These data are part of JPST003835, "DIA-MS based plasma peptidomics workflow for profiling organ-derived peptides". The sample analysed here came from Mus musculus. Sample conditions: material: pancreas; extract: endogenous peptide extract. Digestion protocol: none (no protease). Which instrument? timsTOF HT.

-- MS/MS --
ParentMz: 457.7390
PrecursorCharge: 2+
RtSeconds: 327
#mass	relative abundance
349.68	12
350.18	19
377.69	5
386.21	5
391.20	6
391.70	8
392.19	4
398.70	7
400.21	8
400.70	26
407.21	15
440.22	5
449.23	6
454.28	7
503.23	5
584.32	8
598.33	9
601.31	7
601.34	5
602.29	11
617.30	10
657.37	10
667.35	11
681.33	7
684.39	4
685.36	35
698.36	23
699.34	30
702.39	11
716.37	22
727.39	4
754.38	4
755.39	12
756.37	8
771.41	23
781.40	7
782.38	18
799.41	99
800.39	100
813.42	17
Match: TPVRSGSNP (0.99)
PTMs: none
Calculated monoisotopic mass: 913.4617 Da
Matched intensity: 65%
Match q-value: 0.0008
Residues the ladder does not order: S5-G6
Ion assignments: 349.68: y7-H2O++ | 350.18: y7-NH3++ | 391.20: b8-H2O++ | 391.70: b8-NH3++ | 398.70: y8-NH3++ | 400.21: b8++ | 407.21: y8++ | 449.23: prec-NH3++ | 454.28: b4+ | 584.32: internal-PVRSGS | 598.33: b6+ | 617.30: y6+ | 657.37: a7+ | 667.35: b7-H2O+ | 685.36: b7+ | 698.36: y7-H2O+ | 699.34: y7-NH3+ | 716.37: y7+ | 771.41: a8+ | 781.40: b8-H2O+ | 782.38: b8-NH3+ | 799.41: b8+ | 813.42: y8+